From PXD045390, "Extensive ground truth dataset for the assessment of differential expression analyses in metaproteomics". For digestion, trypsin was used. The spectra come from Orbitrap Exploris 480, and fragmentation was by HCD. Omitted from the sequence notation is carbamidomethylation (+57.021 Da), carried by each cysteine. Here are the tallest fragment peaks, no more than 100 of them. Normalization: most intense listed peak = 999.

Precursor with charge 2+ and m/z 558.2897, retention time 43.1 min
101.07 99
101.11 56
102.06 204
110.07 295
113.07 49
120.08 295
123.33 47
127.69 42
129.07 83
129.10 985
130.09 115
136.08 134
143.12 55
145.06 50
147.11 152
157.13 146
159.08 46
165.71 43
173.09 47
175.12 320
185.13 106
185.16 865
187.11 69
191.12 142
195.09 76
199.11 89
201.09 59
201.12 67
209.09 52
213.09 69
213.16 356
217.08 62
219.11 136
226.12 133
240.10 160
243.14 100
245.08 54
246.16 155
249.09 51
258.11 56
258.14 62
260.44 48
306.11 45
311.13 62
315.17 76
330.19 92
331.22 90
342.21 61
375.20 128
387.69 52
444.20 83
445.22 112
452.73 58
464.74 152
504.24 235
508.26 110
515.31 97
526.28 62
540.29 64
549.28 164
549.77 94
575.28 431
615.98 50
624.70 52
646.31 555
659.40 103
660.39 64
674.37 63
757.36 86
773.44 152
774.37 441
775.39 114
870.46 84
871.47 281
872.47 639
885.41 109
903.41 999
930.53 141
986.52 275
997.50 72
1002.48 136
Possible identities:
1. LVEQAAEEAR (0.99)
PTMs: none; Monoisotopic mass: 1114.5619 Da; Precursor mass error: +2.7 ppm; Order not shown by the fragments: none
Ions assigned:
101.07,Imm-Q
102.06,Imm-E
173.09,internal-AE-CO
175.12,y1
185.16,a2
201.09,internal-AE
213.16,b2
240.10,internal-EQ-H2O
246.16,y2
258.11,internal-EQ
375.20,y3
387.69,y7 2+
504.24,y4
549.28,p-H2O 2+
549.77,p-NH3 2+
575.28,y5
646.31,y6
757.36,y7-NH3
774.37,y7
885.41,y8-H2O
903.41,y8
1002.48,y9